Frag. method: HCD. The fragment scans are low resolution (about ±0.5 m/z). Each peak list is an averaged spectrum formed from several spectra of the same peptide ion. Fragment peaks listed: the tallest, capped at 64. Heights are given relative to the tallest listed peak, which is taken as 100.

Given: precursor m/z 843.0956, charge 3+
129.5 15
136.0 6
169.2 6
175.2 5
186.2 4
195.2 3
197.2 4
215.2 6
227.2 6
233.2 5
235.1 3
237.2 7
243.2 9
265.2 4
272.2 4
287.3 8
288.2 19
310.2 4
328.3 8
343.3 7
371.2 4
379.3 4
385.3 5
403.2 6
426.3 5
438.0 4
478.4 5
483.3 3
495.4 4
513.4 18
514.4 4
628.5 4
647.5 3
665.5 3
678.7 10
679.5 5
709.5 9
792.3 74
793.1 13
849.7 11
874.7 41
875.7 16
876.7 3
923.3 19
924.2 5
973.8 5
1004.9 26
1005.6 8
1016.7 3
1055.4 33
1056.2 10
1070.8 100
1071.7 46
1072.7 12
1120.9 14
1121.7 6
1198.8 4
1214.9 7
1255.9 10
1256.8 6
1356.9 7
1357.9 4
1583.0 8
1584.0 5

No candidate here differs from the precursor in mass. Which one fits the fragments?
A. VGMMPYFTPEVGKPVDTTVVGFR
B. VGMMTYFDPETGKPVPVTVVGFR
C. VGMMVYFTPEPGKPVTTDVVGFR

Best fit: B
Matched ions (b and y): 10 for A, 21 for B and 10 for C.

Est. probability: 99%
Peak identities: 175.2 y1 | 288.2 b3 | 379.3 y3 | 438.0 y8^2 | 478.4 y4 | 678.7 y6 or y13^2 | 792.3 y15^2 | 849.7 y16^2 | 874.7 y8 | 875.7 y8 13C | 923.3 y17^2 | 973.8 y9 | 1004.9 y18^2 | 1016.7 b19-H2O^2 | 1055.4 y19^2 | 1070.8 y10 | 1071.7 y10 13C | 1120.9 y20^2 | 1198.8 y11 | 1214.9 y22^2 | 1255.9 y12 | 1256.8 y12 13C | 1356.9 y13 | 1357.9 y13 13C | 1583.0 y15 | 1584.0 y15 13C